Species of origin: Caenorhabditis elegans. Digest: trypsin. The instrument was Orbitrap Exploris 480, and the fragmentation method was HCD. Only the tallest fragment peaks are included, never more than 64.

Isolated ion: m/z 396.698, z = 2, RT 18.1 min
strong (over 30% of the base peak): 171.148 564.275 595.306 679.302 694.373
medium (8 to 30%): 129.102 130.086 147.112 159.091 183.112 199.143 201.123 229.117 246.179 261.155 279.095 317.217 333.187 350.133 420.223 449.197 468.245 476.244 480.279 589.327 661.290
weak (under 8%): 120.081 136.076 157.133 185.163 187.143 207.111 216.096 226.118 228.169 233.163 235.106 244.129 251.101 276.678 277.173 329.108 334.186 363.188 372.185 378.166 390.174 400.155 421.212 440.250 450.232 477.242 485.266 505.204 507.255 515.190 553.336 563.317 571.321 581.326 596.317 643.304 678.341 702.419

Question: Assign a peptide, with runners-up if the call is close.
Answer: LDGSSWK
Match confidence: 0.99

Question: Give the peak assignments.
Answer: 679.302 is y6, 564.275 is y5, 201.123 is a2, 129.102 is y1-H2O, 147.112 is y1, 159.091 is imm W, 229.117 is b2, 333.187 is y2, 661.290 is y6-H2O, 420.223 is y3, 130.086 is y1-NH3, 507.255 is y4

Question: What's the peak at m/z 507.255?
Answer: m/z 507.255 is due to y4, that is, the last 4 residues (SSWK), charge 1+.